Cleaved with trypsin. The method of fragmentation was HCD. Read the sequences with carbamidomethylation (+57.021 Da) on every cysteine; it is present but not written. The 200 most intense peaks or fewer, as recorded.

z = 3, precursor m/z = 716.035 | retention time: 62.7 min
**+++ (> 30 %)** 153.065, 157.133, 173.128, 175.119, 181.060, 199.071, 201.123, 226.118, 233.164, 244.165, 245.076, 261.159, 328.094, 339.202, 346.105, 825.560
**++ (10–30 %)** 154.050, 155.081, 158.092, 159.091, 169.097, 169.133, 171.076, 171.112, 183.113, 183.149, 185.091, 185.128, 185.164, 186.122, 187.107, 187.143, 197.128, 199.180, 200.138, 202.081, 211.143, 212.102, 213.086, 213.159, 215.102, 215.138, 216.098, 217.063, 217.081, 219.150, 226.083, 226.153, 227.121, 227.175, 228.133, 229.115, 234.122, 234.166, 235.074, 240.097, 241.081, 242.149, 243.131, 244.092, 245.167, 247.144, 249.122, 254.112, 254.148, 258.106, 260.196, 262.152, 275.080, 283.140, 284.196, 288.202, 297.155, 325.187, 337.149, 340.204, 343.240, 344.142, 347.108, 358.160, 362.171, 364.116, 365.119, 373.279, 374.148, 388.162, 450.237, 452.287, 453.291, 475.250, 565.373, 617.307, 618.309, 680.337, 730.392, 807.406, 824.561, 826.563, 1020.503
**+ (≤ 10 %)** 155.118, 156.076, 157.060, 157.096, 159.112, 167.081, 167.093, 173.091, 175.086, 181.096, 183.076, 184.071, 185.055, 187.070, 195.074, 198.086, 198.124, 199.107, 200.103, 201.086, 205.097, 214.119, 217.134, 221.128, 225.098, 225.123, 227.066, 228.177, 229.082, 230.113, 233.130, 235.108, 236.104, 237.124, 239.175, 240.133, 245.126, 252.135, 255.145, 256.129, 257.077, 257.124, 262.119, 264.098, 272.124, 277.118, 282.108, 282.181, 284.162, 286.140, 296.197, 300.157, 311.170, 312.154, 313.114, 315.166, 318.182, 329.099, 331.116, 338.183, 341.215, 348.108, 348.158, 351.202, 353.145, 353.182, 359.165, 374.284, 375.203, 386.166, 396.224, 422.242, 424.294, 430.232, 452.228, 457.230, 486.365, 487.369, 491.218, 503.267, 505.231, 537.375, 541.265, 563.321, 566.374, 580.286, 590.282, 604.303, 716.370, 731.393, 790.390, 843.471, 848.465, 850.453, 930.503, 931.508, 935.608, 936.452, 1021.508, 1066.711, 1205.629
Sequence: IFVDELGAQENSLINCVPK 0.90
Share of listed intensity explained: 14%
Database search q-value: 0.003
Precursor neutral mass: 2145.083 Da
Fragment annotation:
- 226.153: y2-H2O
- 233.164: a2
- 234.166: a2 M+1
- 244.165: y2
- 245.167: y2 M+1
- 252.135: y4²⁺
- 261.159: b2
- 422.242: y7²⁺
- 475.250: b4
- 503.267: y4
- 604.303: b5
- 617.307: y5
- 618.309: y5 M+1
- 730.392: y6
- 731.393: y6 M+1
- 843.471: y7
- 930.503: y8
- 931.508: y8 M+1